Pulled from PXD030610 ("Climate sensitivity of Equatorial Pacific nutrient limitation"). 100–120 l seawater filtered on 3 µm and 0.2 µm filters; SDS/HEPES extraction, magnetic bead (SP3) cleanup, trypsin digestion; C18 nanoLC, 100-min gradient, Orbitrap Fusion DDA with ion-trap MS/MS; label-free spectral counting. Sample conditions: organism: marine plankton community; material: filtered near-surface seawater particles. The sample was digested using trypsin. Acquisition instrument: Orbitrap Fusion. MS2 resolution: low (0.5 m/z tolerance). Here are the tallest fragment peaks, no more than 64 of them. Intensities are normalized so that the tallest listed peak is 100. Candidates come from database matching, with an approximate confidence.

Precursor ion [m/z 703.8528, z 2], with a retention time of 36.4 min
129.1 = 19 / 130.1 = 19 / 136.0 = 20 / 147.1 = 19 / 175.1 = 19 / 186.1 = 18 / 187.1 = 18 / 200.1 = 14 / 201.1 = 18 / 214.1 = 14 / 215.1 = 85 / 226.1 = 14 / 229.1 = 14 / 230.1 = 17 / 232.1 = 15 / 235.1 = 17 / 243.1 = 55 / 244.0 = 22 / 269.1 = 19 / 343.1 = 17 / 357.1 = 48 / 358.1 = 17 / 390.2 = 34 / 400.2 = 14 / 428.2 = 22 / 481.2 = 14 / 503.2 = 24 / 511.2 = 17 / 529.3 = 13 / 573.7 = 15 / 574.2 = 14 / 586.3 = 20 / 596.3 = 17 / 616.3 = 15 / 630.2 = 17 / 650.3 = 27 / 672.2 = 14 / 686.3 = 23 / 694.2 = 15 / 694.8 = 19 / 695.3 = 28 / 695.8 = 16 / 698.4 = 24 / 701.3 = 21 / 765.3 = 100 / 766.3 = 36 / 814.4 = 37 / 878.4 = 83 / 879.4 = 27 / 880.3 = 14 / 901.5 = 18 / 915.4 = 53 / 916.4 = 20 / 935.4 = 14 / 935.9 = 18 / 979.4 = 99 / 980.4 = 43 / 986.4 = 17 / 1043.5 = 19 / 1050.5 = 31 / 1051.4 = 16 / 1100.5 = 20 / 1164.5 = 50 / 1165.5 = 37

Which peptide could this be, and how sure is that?
1. LENATLDM[+15.9949]LGTGR, probability 0.99

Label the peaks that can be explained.
175.1 (y(1)), 214.1 (y(2)-H2O), 215.1 (a(2)), 232.1 (y(2)), 243.1 (b(2)), 357.1 (b(3)), 390.2 (y(4)), 400.2 (a(4)), 428.2 (b(4)), 503.2 (y(5)), 511.2 (b(5)-H2O), 529.3 (b(5)), 650.3 (y(6)), 694.8 (p-H2O 2+), 765.3 (y(7)), 766.3 (y(7) isotope), 878.4 (y(8)), 879.4 (y(8) isotope), 979.4 (y(9)), 980.4 (y(9) isotope), 1050.5 (y(10)), 1051.4 (y(10) isotope), 1164.5 (y(11)), 1165.5 (y(11) isotope)

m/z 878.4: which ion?
The peak at m/z 878.4 is assigned to y(8), which represents the last 8 residues (LDMLGTGR), charge 1+.

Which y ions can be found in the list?
y1, y2, y4, y5, y6, y7, y8, y9, y10 and y11.